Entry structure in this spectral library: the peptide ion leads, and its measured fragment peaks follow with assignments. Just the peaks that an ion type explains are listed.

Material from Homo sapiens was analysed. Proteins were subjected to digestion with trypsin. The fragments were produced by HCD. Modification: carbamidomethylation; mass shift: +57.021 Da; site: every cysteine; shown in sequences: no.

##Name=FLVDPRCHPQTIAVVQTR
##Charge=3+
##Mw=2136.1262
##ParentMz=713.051
|peak_mz|Intensity|ion|
|---|---|---|
|110.072|0.100|imm(H)|
|120.081|0.473|imm(F)|
|226.119|0.277|int PQ|
|233.165|0.556|a2|
|261.160|0.415|b2|
|327.166|0.092|int PQT|
|503.296|0.125|y4|
|513.252|0.104|b8²⁺|
|547.823|0.103|y10-H2O²⁺|
|548.316|0.152|y10-NH3²⁺|
|551.252|0.402|int PRCH|
|556.826|0.449|y10²⁺|
|602.364|0.175|y5|
|625.808|0.169|b10²⁺|
|667.327|0.098|b11-H2O²⁺|
|673.401|0.451|y6|
|676.325|0.101|b11²⁺|
|707.045|0.087|prec-H2O³⁺|
|768.393|0.101|b13²⁺|
|786.490|0.239|y7|
|823.439|0.099|y14-NH3²⁺|
|831.948|1.000|y14²⁺|
|887.532|0.518|y8|
|938.996|0.125|y16²⁺|
|997.511|0.092|a8|
|1015.598|0.093|y9|
|1025.501|0.546|b8|
|1112.642|0.148|y10|
How sure: confident

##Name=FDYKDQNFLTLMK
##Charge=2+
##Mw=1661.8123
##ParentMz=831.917
|peak_mz|Intensity|ion|
|---|---|---|
|101.072|0.073|imm(Q)|
|104.054|0.091|imm(M)|
|120.081|0.607|imm(F)|
|129.103|1.000|y1-H2O|
|130.087|0.130|y1-NH3|
|136.076|0.690|imm(Y)|
|147.113|0.329|y1|
|215.138|0.232|int LT|
|235.107|0.070|a2|
|263.104|0.138|b2|
|278.154|0.270|y2|
|292.166|0.097|int YK|
|492.285|0.158|y4|
|605.370|0.065|y5|
|619.330|0.111|y10²⁺|
|1109.566|0.296|y9|
|1237.672|0.076|y10|
How sure: confident

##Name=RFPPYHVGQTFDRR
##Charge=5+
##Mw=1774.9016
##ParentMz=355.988
|peak_mz|Intensity|ion|
|---|---|---|
|110.072|0.274|imm(H)|
|112.087|0.106|imm(R-NH3)|
|120.081|0.108|imm(F)|
|136.076|0.094|imm(Y)|
|157.108|0.102|y1-H2O|
|166.114|0.172|y2²⁺|
|175.119|0.129|y1|
|209.140|0.106|int HV-CO|
|217.134|0.061|int FP-CO|
|233.128|0.271|int PY-CO|
|237.135|0.073|int HV|
|245.128|0.042|int FP|
|261.123|0.048|int PY|
|276.182|0.524|a2|
|287.152|0.034|b2-NH3|
|301.129|0.111|int YH|
|304.177|1.000|b2|
|331.220|0.124|y2|
|347.685|0.037|y5²⁺|
|372.528|0.317|y9³⁺|
|398.183|0.058|int PYH|
|400.201|0.030|int YHV|
|426.883|0.124|y10³⁺|
|440.225|0.205|y7²⁺|
|459.234|0.250|y11³⁺|
|489.759|0.359|y8²⁺|
|549.287|0.043|y9-H2O²⁺|
|549.780|0.067|y9-NH3²⁺|
|558.289|0.404|y9²⁺|
|639.820|0.211|y10²⁺|
|862.419|0.036|y7-NH3|
How sure: confident